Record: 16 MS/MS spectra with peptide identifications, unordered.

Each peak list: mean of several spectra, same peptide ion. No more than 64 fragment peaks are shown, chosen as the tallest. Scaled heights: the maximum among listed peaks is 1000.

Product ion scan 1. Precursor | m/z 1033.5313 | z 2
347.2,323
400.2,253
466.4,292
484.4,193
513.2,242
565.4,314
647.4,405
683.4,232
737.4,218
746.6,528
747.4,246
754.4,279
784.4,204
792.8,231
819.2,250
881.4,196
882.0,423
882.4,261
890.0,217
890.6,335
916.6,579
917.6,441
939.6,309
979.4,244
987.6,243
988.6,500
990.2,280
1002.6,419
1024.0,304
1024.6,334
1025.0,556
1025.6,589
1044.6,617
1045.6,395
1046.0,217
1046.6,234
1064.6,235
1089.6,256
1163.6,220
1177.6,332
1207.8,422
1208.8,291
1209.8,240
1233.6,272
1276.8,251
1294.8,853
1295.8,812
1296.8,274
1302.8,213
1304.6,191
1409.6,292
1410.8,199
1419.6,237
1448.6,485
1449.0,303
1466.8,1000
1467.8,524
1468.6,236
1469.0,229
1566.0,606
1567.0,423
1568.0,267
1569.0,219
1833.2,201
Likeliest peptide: TSVNVVGDSYGAGIVYHLSK (confidence 0.99)
Residues the ladder does not order: T1-S2, N4-V5, G13-I14, Y16-H17, S19-K20
Ion assignments: {"1466.8": "y14", "1294.8": "y12", "1295.8": "y12 isotope", "1044.6": "y10", "1566.0": "y15", "916.6": "y8", "1025.0": "p-H2O^2+", "746.6": "y6", "1467.8": "y14 isotope", "1567.0": "y15 isotope", "1207.8": "y11", "647.4": "y5", "1045.6": "y10 isotope", "347.2": "y3", "939.6": "y18^2+", "466.4": "y4-H2O", "1409.6": "y13", "1208.8": "y11 isotope", "754.4": "b8-H2O", "1276.8": "y12-H2O", "747.4": "y6 isotope", "987.6": "y9", "1419.6": "b15", "890.0": "y17^2+", "1302.8": "b14-H2O", "1833.2": "b18", "484.4": "y4 or b5-NH3"}

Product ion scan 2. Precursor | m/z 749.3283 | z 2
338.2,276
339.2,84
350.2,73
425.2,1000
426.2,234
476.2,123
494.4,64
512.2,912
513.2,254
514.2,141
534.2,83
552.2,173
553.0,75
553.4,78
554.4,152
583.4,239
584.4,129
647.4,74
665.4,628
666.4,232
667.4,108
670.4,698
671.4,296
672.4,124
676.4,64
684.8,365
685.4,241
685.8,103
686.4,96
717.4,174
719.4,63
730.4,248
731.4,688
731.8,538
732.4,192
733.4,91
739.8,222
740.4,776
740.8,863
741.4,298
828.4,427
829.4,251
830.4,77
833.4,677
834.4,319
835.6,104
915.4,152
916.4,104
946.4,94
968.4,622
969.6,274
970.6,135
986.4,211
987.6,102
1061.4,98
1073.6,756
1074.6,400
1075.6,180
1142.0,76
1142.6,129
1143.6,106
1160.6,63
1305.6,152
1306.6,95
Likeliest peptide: [Acetyl]-SYGSDIYSASSYR (confidence 0.99)
Residues the ladder does not order: Y2-G3, Y12-R13
Ion assignments: {"425.2": "y3", "512.2": "y4", "740.8": "p-H2O^2+", "1073.6": "b10", "670.4": "y6", "833.4": "y7", "665.4": "b6", "968.4": "b9-H2O", "828.4": "b7", "1074.6": "b10 isotope", "684.8": "y12^2+", "834.4": "y7 isotope", "671.4": "y6 isotope", "338.2": "y2", "969.6": "b9-H2O isotope", "513.2": "y4 isotope", "829.4": "b7 isotope", "583.4": "y5", "426.2": "y3 isotope", "666.4": "b6 isotope", "986.4": "b9", "552.2": "b5", "915.4": "b8", "1305.6": "b12-H2O", "1142.6": "b11-H2O", "1143.6": "b11-H2O isotope", "916.4": "b8 isotope", "987.6": "b9 isotope", "1061.4": "y9", "1306.6": "b12-H2O isotope", "946.4": "y8", "534.2": "b5-H2O", "647.4": "b6-H2O", "350.2": "b3", "494.4": "y4-H2O", "1160.6": "b11"}

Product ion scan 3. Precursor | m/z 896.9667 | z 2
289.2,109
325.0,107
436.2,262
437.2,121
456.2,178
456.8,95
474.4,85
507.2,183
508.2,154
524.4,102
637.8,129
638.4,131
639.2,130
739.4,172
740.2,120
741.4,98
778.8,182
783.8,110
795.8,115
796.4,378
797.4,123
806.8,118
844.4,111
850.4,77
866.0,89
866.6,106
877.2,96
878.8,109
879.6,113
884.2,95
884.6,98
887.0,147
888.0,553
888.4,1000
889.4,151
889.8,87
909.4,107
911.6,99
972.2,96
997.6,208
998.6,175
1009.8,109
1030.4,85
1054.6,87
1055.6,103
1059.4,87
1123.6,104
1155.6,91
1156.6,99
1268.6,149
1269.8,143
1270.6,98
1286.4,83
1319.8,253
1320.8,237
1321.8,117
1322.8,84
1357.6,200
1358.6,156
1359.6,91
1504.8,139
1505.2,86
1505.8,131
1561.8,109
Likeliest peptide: [Acetyl]-SGSSIPVTLLGTMAFGGR (confidence 0.99)
Residues the ladder does not order: S1-I5, P6-V7, T8-L9, G17-R18
Ion assignments: {"888.4": "p-H2O^2+", "796.4": "y8", "436.2": "y4", "1319.8": "y13", "1320.8": "y13 isotope", "997.6": "b10", "1357.6": "b14", "507.2": "y5", "456.2": "b5-H2O", "739.4": "y7", "1358.6": "b14 isotope", "1268.6": "b13-H2O", "1504.8": "b15", "638.4": "y6", "797.4": "y8 isotope", "289.2": "y3", "1561.8": "b16", "909.4": "y9", "866.6": "b9-H2O", "1123.6": "y11", "884.6": "b9", "1155.6": "b12", "1054.6": "b11", "474.4": "b5"}

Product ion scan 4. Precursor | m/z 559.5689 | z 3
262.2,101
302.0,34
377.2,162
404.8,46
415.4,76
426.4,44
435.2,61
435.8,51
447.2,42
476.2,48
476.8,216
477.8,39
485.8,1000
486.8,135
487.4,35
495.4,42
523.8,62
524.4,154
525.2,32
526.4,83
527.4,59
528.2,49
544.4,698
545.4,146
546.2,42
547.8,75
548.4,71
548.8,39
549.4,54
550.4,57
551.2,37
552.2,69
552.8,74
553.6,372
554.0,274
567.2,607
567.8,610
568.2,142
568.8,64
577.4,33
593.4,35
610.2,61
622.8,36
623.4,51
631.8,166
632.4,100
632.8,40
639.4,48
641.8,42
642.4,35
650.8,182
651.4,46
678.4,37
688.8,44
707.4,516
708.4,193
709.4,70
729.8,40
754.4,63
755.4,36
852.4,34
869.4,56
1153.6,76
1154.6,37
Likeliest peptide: SDVLEYTDDDFDSR (confidence 0.99)
Residues the ladder does not order: S1-L4, S13-R14
Ion assignments: {"485.8": "y8^2+", "544.4": "b5", "567.2": "y9^2+", "707.4": "b6", "553.6": "p-H2O^3+", "476.8": "y8-H2O^2+", "650.8": "b11^2+", "631.8": "y10^2+", "377.2": "y3", "524.4": "y4", "545.4": "b5 isotope", "262.2": "y2", "526.4": "b5-H2O", "415.4": "b4", "1153.6": "b10", "754.4": "y6", "435.2": "y7^2+", "869.4": "y7", "639.4": "y5", "404.8": "b7^2+", "1154.6": "b10 isotope", "755.4": "y6 isotope", "852.4": "y7-NH3", "577.4": "b10^2+"}

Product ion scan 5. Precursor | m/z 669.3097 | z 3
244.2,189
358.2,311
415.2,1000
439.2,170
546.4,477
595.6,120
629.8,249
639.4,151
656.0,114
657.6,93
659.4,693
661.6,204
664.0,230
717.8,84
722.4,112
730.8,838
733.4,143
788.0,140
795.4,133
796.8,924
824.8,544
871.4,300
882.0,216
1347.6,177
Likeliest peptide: YFGAFGDLSC[Carbamidomethyl]ASAIMGNPK (confidence 0.90)
Residues the ladder does not order: Y1-A4, F5-L8, S9-A11, S12-A13, P18-K19
Ion assignments: {"415.2": "y4", "796.8": "b15^2+", "730.8": "b14^2+", "659.4": "y6", "824.8": "b16^2+", "546.4": "y5", "358.2": "y3", "871.4": "b8", "629.8": "b12-H2O^2+", "882.0": "b17^2+", "244.2": "y2", "1347.6": "b13", "439.2": "b4", "595.6": "b11^2+"}

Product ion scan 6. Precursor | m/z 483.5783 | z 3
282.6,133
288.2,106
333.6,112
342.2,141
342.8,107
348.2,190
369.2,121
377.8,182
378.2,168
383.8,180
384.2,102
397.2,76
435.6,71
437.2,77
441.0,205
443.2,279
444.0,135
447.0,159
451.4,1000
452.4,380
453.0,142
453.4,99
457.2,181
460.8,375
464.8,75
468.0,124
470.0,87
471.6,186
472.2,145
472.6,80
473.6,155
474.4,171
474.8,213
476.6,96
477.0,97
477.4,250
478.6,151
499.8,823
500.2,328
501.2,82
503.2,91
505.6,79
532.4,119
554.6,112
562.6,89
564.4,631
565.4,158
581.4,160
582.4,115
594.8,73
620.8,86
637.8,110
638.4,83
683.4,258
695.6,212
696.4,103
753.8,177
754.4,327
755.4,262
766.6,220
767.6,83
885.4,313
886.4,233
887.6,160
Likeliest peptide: VQDNPEAMIYLR (confidence 0.99)
Residues the ladder does not order: V1-N4, P5-E6
Ion assignments: {"451.4": "y3", "499.8": "b9^2+", "564.4": "y4", "452.4": "y3 isotope", "754.4": "b7", "885.4": "b8", "443.2": "b8^2+", "683.4": "b6", "766.6": "y6", "695.6": "y5", "377.8": "b7^2+", "457.2": "b4", "383.8": "y6^2+", "581.4": "b10^2+", "565.4": "y4 isotope", "342.2": "b6^2+", "637.8": "b11^2+", "288.2": "y2", "696.4": "y5 isotope", "767.6": "y6 isotope"}

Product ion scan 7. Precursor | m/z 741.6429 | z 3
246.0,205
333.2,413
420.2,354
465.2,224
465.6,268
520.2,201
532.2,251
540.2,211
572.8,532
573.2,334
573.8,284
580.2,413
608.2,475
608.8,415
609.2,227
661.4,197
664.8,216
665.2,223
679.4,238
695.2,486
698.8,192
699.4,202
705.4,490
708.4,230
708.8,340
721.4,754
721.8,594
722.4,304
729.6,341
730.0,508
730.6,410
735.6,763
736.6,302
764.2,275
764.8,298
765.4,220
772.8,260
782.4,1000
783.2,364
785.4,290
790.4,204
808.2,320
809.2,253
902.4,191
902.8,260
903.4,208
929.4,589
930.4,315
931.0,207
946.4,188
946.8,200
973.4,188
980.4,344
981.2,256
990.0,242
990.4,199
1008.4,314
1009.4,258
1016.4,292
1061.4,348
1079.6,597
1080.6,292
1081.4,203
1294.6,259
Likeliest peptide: SGEEEFESLASQFSDC[Carbamidomethyl]SSAR (confidence 0.99)
Residues the ladder does not order: S1-E5, S11-Q12, S18-R20
Ion assignments: {"782.4": "y7", "735.6": "p-H2O^3+", "721.4": "b13^2+", "929.4": "y8", "572.8": "y10^2+", "695.2": "y6", "608.2": "y11^2+", "580.2": "y5", "333.2": "y3", "420.2": "y4", "980.4": "b18-H2O^2+ or a9", "708.8": "y13^2+", "808.2": "b7", "930.4": "y8 isotope", "1008.4": "b9", "764.8": "b14^2+", "772.8": "y14^2+", "902.8": "b16^2+", "1294.6": "b12", "1009.4": "b9 isotope", "532.2": "b5", "465.2": "y8^2+", "665.2": "y12^2+", "540.2": "b10^2+", "246.0": "y2 or a3", "699.4": "y13-H2O^2+", "990.4": "b9-H2O"}

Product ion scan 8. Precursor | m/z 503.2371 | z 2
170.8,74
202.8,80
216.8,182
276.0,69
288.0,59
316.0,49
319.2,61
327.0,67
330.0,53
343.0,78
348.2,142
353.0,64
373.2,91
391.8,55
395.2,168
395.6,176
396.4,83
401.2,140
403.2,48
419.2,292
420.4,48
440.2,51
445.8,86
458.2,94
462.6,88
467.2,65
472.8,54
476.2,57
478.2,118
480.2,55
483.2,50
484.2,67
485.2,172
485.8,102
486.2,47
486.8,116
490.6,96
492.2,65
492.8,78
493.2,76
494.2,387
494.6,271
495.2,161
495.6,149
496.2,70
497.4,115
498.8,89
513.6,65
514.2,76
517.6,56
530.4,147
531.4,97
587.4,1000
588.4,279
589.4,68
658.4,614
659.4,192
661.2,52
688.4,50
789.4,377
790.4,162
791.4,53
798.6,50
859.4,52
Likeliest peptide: TDMAGPNATK (confidence 0.99)
Residues the ladder does not order: T1-D2, P6-N7, A8-T9
Ion assignments: {"587.4": "y6", "658.4": "y7", "494.2": "p-H2O^2+", "789.4": "y8", "419.2": "b4", "588.4": "y6 isotope", "659.4": "y7 isotope", "395.2": "y8^2+", "790.4": "y8 isotope", "530.4": "y5", "348.2": "b3", "401.2": "b4-H2O", "458.2": "b5-H2O", "319.2": "y3", "476.2": "b5", "859.4": "b9", "420.4": "b4 isotope"}

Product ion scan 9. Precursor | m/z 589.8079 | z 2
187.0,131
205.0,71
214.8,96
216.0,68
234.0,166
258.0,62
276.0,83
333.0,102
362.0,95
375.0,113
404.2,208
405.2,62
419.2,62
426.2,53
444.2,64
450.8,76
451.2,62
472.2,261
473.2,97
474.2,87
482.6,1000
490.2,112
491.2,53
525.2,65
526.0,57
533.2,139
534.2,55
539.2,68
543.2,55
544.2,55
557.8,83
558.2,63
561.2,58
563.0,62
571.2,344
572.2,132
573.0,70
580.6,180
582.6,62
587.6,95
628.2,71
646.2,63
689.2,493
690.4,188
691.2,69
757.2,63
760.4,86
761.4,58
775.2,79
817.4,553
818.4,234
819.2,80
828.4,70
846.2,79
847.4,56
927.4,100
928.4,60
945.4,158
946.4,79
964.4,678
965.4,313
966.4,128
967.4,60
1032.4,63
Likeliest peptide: TIM[Oxidation]GAVGEAVSK (confidence 0.99)
Residues the ladder does not order: V6-G7
Ion assignments: {"482.6": "y10^2+", "964.4": "y10", "817.4": "y9", "689.2": "y7", "571.2": "b6-H2O", "965.4": "y10 isotope", "472.2": "b5-H2O", "818.4": "y9 isotope", "404.2": "y4", "580.6": "p-H2O^2+", "234.0": "y2", "945.4": "b10", "533.2": "y5", "572.2": "b6-H2O isotope", "187.0": "a2", "490.2": "b5", "333.0": "y3", "927.4": "b10-H2O", "473.2": "b5-H2O isotope", "362.0": "b3", "760.4": "y8", "775.2": "b8", "846.2": "b9", "628.2": "b7-H2O", "828.4": "b9-H2O", "539.2": "y11^2+", "1032.4": "b11", "646.2": "b7", "757.2": "b8-H2O", "405.2": "y4 isotope", "419.2": "b4", "928.4": "b10-H2O isotope", "561.2": "a6", "534.2": "y5 isotope"}

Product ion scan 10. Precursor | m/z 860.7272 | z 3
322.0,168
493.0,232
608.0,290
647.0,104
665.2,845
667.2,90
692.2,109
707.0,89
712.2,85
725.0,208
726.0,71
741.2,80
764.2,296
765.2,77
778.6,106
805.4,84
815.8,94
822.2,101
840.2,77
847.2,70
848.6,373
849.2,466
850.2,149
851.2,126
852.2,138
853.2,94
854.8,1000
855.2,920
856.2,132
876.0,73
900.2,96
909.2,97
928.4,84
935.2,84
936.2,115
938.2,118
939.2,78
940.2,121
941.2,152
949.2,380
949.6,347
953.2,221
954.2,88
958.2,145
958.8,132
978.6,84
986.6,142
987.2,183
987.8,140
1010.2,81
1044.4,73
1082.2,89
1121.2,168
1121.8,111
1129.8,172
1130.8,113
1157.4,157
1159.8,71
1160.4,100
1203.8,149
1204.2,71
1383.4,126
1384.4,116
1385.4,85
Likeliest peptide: TC[Carbamidomethyl]YNSVDLGFLIDGSSSVGDGNFR (confidence 0.99)
Residues the ladder does not order: T1-C2, Y3-V6, G21-N22
Ion assignments: {"854.8": "p-H2O^3+", "665.2": "y6", "949.2": "b18-H2O^2+", "764.2": "y7", "608.0": "y5 or b5-H2O", "493.0": "y4", "953.2": "b8", "725.0": "b6", "987.2": "b19^2+", "1129.8": "b22^2+", "322.0": "y2", "1157.4": "b10", "1203.8": "b23^2+", "958.2": "b18^2+", "1383.4": "b12", "938.2": "y9", "1384.4": "b12 isotope", "936.2": "b8-NH3", "692.2": "b12^2+", "778.6": "b14^2+", "822.2": "b7-H2O or b15^2+", "1160.4": "y22^2+", "909.2": "b17^2+", "1082.2": "y11", "954.2": "b8 isotope", "712.2": "y14^2+", "928.4": "y18^2+", "805.4": "y16-H2O^2+", "935.2": "b8-H2O", "1010.2": "b9", "939.2": "y9 isotope", "840.2": "b7", "765.2": "y7 isotope", "1044.4": "b20^2+", "726.0": "b6 isotope"}

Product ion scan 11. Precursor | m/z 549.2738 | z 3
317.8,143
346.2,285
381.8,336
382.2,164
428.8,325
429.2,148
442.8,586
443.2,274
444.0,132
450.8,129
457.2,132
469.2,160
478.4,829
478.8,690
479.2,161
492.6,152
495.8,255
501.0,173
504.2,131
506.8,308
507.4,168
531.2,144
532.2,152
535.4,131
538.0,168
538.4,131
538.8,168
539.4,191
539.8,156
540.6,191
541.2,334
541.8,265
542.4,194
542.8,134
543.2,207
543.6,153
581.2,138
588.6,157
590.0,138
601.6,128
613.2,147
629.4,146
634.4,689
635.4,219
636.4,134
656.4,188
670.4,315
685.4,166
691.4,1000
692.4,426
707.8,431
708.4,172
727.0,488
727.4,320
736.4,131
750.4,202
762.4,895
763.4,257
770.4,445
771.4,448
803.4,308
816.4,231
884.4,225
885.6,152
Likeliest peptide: VELEGQDIAGPEGGFK (confidence 0.90)
Residues the ladder does not order: V1-E4, G5-Q6, P11-F15
Ion assignments: {"691.4": "y7", "762.4": "y8", "478.4": "b9^2+", "634.4": "y6", "442.8": "b8^2+", "771.4": "b7", "692.4": "y7 isotope", "381.8": "y8^2+", "506.8": "b10^2+", "763.4": "y8 isotope", "495.8": "y10^2+", "884.4": "b8", "635.4": "y6 isotope", "750.4": "b15^2+", "656.4": "b6", "588.6": "y12^2+", "885.6": "b8 isotope"}

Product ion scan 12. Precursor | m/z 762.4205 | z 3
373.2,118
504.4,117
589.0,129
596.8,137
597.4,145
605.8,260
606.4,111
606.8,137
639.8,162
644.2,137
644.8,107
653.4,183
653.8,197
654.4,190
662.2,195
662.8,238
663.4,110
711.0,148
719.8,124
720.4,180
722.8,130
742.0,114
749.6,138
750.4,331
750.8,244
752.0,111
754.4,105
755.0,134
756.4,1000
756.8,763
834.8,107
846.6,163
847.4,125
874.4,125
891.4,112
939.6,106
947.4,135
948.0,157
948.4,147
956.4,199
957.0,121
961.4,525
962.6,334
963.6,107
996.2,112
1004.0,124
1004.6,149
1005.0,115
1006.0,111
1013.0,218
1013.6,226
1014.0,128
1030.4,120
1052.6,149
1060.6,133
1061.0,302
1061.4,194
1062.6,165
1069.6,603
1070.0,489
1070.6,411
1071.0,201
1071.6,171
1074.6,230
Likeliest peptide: YMEFKSIIKAIPSGLLCLMK (confidence 0.98)
Residues the ladder does not order: Y1-S6, I7-A10, P12-S13, L15-C17
Ion assignments: {"756.4": "p-H2O^3+", "961.4": "y9", "1070.0": "b19^2+", "962.6": "y9 isotope", "750.4": "y14^2+", "662.8": "b11^2+", "1074.6": "y10", "720.4": "y6", "948.0": "b17^2+", "1004.6": "b18^2+", "755.0": "b13^2+", "373.2": "y3-H2O", "606.4": "b10^2+"}

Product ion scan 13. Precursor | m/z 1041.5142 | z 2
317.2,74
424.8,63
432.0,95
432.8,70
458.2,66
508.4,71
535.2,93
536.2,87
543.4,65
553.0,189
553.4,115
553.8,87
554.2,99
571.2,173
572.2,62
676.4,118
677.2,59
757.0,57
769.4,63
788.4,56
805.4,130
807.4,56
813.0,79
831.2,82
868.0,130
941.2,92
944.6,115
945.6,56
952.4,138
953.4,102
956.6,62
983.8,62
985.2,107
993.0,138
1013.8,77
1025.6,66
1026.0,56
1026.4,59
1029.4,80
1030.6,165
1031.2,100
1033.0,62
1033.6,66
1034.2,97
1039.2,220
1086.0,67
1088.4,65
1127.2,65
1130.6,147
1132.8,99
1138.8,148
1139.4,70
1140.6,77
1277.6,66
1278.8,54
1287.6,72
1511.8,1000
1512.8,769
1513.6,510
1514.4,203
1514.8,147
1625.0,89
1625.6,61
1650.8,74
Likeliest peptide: TVEQIPEFVSFEMIDAAR (confidence 0.99)
From protein: Protein FAM162B (fam162b, A3KP48); Residues the ladder does not order: T1-Q4, P6-F8, V9-S10, M13-I14, A16-R18
Ion assignments: {"1511.8": "y13", "1512.8": "y13 isotope", "571.2": "b5", "1138.8": "y10", "1130.6": "b10", "952.4": "y8", "868.0": "y15-H2O^2+", "805.4": "y7", "676.4": "y6", "553.4": "b5-H2O", "944.6": "b8", "953.4": "y8 isotope", "432.0": "y4", "1625.0": "y14", "813.0": "y14^2+", "1650.8": "b14", "317.2": "y3", "1025.6": "b9-H2O", "1277.6": "b11", "458.2": "b4", "543.4": "a5", "769.4": "a7", "572.2": "b5 isotope", "788.4": "y7-NH3", "945.6": "b8 isotope"}

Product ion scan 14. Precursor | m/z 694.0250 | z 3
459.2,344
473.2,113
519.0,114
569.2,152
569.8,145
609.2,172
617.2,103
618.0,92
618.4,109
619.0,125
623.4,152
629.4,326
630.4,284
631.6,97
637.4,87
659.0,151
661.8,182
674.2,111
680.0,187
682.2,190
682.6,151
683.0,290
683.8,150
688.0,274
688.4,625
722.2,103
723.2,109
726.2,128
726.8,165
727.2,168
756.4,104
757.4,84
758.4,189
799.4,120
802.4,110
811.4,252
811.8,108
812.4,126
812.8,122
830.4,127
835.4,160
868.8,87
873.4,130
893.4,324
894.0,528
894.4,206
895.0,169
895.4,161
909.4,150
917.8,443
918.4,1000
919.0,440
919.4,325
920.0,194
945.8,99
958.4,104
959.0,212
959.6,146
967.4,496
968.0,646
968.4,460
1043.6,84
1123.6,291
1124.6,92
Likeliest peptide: YMSSGPVLAMVWEGLNVVK (confidence 0.99)
Residues the ladder does not order: Y1-M2, S3-V7, A9-M10, V11-W12, G14-L15, N16-V17
Ion assignments: {"918.4": "b17^2+", "688.4": "p-H2O^3+", "967.4": "b18^2+", "459.2": "y4", "629.4": "y6", "893.4": "y17^2+", "811.4": "b15^2+", "758.4": "y7", "680.0": "y12^2+", "661.8": "b12^2+", "835.4": "b8", "623.4": "y11^2+ or b6", "722.2": "b7", "1043.6": "y9"}

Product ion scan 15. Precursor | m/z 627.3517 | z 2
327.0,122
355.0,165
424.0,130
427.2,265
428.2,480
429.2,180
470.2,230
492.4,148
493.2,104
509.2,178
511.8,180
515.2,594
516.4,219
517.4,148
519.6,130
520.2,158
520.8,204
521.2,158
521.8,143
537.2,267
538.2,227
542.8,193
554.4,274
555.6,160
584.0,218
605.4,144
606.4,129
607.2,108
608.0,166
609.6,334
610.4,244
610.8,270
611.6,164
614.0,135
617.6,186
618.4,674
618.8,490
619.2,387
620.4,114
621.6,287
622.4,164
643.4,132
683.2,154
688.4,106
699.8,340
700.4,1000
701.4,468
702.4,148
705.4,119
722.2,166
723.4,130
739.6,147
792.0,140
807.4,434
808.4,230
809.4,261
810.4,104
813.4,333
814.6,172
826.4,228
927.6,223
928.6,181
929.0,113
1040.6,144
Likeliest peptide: VNLNLGQSPGVR (confidence 0.99)
Residues the ladder does not order: V1-N2, P9-R12
Ion assignments: {"700.4": "y7", "618.4": "p-H2O^2+", "515.2": "y5", "428.2": "y4", "701.4": "y7 isotope", "813.4": "y8", "554.4": "b5", "537.2": "b5-NH3", "809.4": "b8-NH3", "826.4": "b8", "927.6": "y9", "520.8": "y10^2+", "429.2": "y4 isotope", "814.6": "y8 isotope", "1040.6": "y10", "643.4": "y6", "327.0": "b3", "810.4": "b8-NH3 isotope"}

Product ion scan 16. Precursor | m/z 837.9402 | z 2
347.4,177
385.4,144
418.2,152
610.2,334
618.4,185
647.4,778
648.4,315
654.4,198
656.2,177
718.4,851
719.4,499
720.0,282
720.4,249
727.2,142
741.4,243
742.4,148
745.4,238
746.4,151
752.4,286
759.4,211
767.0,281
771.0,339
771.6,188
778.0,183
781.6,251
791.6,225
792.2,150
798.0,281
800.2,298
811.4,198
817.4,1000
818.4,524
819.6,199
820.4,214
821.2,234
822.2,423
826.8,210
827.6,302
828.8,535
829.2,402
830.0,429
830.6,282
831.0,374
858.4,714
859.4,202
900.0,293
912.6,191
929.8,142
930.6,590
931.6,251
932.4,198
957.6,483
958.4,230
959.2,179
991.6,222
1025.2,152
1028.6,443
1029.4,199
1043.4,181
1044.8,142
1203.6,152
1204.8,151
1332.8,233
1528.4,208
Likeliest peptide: VSGVEC[Carbamidomethyl]LIVANDATVK (confidence 0.99)
Residues the ladder does not order: V1-V4, C6-L7, N11-D12, T14-K16
Ion assignments: {"817.4": "y8", "718.4": "y7", "647.4": "y6", "858.4": "b8", "930.6": "y9", "828.8": "p-H2O^2+", "818.4": "y8 isotope", "719.4": "y7 isotope", "957.6": "b9", "1028.6": "b10", "648.4": "y6 isotope", "931.6": "y9 isotope", "745.4": "b7", "1332.8": "y12", "958.4": "b9 isotope", "859.4": "b8 isotope", "1029.4": "b10 isotope", "912.6": "y9-H2O", "347.4": "y3", "418.2": "y4", "1203.6": "y11", "746.4": "b7 isotope"}

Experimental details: The biological source of the sample is Danio rerio. The experiment used CID for fragmentation. Fragment m/z values are accurate only to about 0.5.